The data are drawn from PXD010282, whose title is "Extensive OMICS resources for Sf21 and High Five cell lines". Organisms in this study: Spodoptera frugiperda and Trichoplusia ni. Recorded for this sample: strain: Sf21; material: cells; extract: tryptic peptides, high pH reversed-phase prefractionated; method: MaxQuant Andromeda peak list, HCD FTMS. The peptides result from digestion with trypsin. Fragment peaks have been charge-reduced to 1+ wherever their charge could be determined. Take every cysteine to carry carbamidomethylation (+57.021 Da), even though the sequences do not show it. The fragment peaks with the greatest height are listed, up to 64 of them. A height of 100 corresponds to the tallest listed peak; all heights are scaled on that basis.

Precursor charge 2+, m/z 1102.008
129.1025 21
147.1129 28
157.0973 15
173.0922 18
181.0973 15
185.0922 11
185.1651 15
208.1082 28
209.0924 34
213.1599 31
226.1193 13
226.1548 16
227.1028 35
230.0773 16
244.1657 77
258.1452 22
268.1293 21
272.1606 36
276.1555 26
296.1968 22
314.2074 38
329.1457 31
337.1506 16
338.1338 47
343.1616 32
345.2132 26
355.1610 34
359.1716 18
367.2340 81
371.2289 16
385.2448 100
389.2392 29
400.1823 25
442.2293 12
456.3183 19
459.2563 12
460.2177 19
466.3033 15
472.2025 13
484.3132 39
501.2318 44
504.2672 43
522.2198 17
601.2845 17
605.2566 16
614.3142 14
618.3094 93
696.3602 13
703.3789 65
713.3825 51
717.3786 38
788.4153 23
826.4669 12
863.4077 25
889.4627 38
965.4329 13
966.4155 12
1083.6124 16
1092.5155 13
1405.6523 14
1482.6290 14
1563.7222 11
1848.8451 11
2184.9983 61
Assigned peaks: 147.1129 (y1+), 244.1657 (y2+), 345.2132 (y3+), 459.2563 (y4+), 703.3789 (y6+), 863.4077 (y7+), 1092.5155 (y9+), 1405.6523 (y12+), 1563.7222 (y14+), 1848.8451 (y17+), 226.1193 (b2+), 355.1610 (b3+), 129.1025 (y1-H2O+), 226.1548 (y2-H2O+), 442.2293 (y4-NH3+), 208.1082 (b2-H2O+), 209.0924 (b2-NH3+), 337.1506 (b3-H2O+), 338.1338 (b3-NH3+), 522.2198 (b5-NH3+), 965.4329 (b10-H2O+), 966.4155 (b10-NH3+), 1482.6290 (b14-H2O+), 359.1716 (internal-PFN), 460.2177 (internal-PFNT)
Interpretation: QPEPSTSANAQTQCPFNTPK
Certainty: firm, 99%
Modified residues: only the fixed ones; Elemental formula: C92H143N27O34S; Intensity explained: 33%; Backbone bonds with an ion: 11 of 19; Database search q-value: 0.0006; Order taken from the database: Q1-P2, P4-T6, S7-A8, N9-Q11, T12-Q13, P15-F16